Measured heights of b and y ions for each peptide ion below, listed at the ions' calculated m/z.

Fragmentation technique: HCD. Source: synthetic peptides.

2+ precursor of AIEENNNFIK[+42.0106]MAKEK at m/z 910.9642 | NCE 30
147.1128 16 y1
185.1284 68 b2
276.1554 32 y2
314.1711 28 b3
404.2504 37 y3
443.2137 11 b4
475.2875 53 y4
557.2566 3 b5
606.3279 63 y5
671.2995 5 b6
689.8610 27 y11(2+)
754.3823 42 y12(2+)
776.4335 100 y6
818.9036 61 y13(2+)
875.4456 6 y14(2+)
889.5176 63 y7
932.4108 15 b8
1036.5859 40 y8
1150.6289 39 y9
1215.6005 5 b10
1264.6719 33 y10
1378.7147 42 y11
1507.7573 23 y12
1636.7999 20 y13

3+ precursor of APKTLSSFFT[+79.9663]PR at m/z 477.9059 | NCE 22
169.0972 3 b2
175.1190 2 y1
272.1717 41 y2
299.6816 6 b6(2+)
300.6307 25 y4(2+)
343.1976 6 b7(2+)
374.1649 26 y5(2+)
416.7318 6 b8(2+)
417.6809 10 y6(2+)
453.1857 19 y3
461.1969 2 y7(2+)
490.2660 3 b9(2+)
511.3239 12 b5
598.3559 23 b6
600.2542 100 y4
632.3103 11 y10(2+)
680.8367 20 y11(2+)
685.3879 38 b7
747.3226 28 y5
832.4564 17 b8
834.3546 12 y6
921.3866 3 y7

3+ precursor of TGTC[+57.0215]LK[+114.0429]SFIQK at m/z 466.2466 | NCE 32
147.1128 45 y1
159.0764 33 b2
260.1241 6 b3
275.1714 38 y2
388.2554 31 y3
420.1548 12 b4
432.7505 5 y6(2+)
489.2926 3 y7(2+)
505.2422 12 b8(2+)
533.2388 13 b5
535.3239 28 y4
569.3079 9 y8(2+)
619.8317 9 y9(2+)
622.3559 100 y5
864.4938 21 y6
977.5778 10 y7